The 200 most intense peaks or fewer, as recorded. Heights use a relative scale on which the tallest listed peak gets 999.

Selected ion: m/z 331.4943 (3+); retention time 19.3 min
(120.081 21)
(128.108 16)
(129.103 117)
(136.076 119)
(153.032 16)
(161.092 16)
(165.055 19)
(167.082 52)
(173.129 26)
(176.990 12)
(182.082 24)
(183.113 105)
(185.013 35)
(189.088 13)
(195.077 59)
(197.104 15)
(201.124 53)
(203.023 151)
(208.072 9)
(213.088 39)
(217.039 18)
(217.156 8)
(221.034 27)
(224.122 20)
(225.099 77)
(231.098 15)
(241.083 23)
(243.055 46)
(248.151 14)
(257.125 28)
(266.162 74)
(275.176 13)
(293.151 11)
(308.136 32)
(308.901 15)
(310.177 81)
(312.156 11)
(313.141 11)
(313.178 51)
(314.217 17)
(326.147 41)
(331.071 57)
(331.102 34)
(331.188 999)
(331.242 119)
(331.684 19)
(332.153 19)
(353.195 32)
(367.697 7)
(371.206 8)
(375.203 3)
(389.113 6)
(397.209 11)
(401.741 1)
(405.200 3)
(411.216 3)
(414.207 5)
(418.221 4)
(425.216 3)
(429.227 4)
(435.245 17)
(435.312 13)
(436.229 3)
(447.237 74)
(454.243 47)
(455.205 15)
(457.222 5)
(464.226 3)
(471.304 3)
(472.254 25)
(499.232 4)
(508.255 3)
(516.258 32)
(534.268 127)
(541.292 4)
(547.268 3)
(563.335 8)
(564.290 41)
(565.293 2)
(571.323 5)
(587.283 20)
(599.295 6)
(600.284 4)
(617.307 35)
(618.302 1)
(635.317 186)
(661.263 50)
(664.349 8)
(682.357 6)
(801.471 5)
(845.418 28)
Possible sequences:
* EEVTSHKY: 99%
Modified residues: none
Molecular formula: C43H65N11O16
Precursor mass error: -0.0 ppm
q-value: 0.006
From protein: Partner and localizer of BRCA2 (PALB2, Q86YC2)
Neutral mass: 991.461 Da
Order not shown by the fragments: none
Fragment assignments:
136.076: Imm-Y
182.082: y1
224.122: y3(2+)
231.098: a2
241.083: b2-H2O
293.151: y2-NH3
308.136: int TSH-H2O
310.177: y2
326.147: int TSH
353.195: int SHK
367.697: y6(2+)
425.216: int VTSH
429.227: y3-H2O
447.237: y3
454.243: int TSHK
516.258: y4-H2O
534.268: y4
617.307: y5-H2O
635.317: y5
845.418: y7-H2O

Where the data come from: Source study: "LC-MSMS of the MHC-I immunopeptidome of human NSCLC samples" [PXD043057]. Organism of origin: Homo sapiens. The sample: material: lung tumor tissue; clinical group: non-small cell lung carcinoma; extract: MHC class I immunoprecipitation (W6/32), eluted peptides. Which protease was used? None; the peptides were measured undigested. Instrument for these spectra: orbitrap.